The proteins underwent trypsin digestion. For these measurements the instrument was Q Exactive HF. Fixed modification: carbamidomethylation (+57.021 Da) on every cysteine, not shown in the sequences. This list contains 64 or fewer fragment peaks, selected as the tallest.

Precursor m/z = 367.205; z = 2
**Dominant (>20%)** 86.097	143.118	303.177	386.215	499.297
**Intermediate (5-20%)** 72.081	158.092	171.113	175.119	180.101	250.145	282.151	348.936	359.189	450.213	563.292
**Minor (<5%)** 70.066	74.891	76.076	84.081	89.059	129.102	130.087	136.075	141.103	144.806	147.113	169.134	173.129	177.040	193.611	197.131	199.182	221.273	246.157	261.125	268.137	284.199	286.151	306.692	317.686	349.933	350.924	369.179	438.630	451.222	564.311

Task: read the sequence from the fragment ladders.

Neutral mass 732.395 Da (precursor m/z 367.205, 2+).

y series, read from the C-terminus, starting from water plus a proton (19.018):
y1 175.119: +156.101 = R
y2 246.157: +71.038 = A
y3 303.177: +57.020 = G
y4 450.213: +147.036 = M(+15.99)
y5 563.292: +113.079 = L/I
From the last y ion up to MH+: 170.11 = maybe A + V, or G + L/I; order not shown

b ions in order from the N-terminus, measured from a proton (1.007):
b2 171.113: +170.106 = maybe A + V, or G + L/I; order not shown
b3 284.199: +113.086 = L/I

Combined: <170.106>LM(+15.99)GAR. These steps give only the mass of each gap. Leu and Ile weigh the same, so both are written L.

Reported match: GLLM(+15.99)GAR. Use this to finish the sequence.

GL accounts for the 170.106 gap (calc. 170.106).
The peptide's calculated mass is 732.395 Da.

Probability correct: 99%
Identified fragments:
m/z 86.097: immonium L/I
m/z 143.118: a2
m/z 386.215: y4-CH4SO
m/z 303.177: y3
m/z 499.297: y5-CH4SO
m/z 450.213: y4
m/z 175.119: y1
m/z 171.113: b2
m/z 282.151: y5++
m/z 563.292: y5
m/z 158.092: y1-NH3
m/z 286.151: y3-NH3
m/z 284.199: b3
m/z 246.157: y2
m/z 261.125: int LM(+15.99)